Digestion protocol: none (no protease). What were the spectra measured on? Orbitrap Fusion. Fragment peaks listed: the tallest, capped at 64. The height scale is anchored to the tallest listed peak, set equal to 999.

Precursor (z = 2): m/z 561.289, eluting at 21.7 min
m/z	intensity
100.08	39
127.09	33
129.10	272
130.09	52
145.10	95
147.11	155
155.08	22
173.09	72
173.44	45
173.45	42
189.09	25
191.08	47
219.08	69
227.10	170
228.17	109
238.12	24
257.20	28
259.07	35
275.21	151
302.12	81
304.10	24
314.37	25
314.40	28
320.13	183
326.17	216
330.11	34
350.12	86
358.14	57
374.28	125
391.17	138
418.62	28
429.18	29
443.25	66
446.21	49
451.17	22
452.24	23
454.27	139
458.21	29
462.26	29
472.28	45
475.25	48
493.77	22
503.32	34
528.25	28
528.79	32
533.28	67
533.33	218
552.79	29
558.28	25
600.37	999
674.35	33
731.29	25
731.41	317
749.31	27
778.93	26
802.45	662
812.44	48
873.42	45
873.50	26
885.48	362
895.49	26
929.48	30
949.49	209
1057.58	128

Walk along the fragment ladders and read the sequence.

The neutral mass of the precursor (m/z 561.289, 2+) is 1120.563 Da.

For the y series, read from the C-terminus and start from water plus a proton (19.018):
y1 147.11: +128.09 = K
y2 275.21: +128.10 = K
y3 374.28: +99.07 = V
y4 503.32: +129.04 = E
y5 600.37: +97.05 = P
y6 731.41: +131.04 = M
y7 802.45: +71.04 = A
y8 949.49: +147.04 = M(+15.99)
Gap from the last y ion to MH+: 172.08 = a gap that could be A + T

We read the b series from the N-terminus, starting from a proton (1.007):
b2 173.09: +172.08 = a gap that could be A + T
b3 320.13: +147.04 = M(+15.99)
b4 391.17: +71.04 = A

Partial sequence: {172.08}M[Oxidation]AMPEVKK.

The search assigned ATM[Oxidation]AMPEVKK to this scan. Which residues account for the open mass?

AT accounts for the 172.08 gap (calc. 172.085).
Whole peptide: calculated 1120.562 Da, measured 1120.563.

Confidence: secure
Peak labels: {"y5": 600.37, "y7": 802.45, "y8-CH4SO": 885.48, "y6": 731.41, "y1-H2O": 129.10, "internal PEV": 326.17, "y8": 949.49, "b3": 320.13, "internal PE": 227.10, "y1": 147.11, "y2": 275.21, "internal PEVK": 454.27, "b4": 391.17, "y3": 374.28, "internal VK": 228.17, "a2": 145.10, "internal M[Oxidation]AM": 350.12, "b3-H2O": 302.12, "b2": 173.09, "internal M[Oxidation]A": 219.08, "y8-CH4SO²⁺": 443.25, "internal MPE": 358.14, "y1-NH3": 130.09, "y8²⁺": 475.25, "internal M[Oxidation]A-CO": 191.08, "y4": 503.32, "b5-CH4SO": 458.21, "internal AMPE": 429.18, "y2-H2O": 257.20, "internal TM[Oxidation]AM": 451.17, "b2-H2O": 155.08}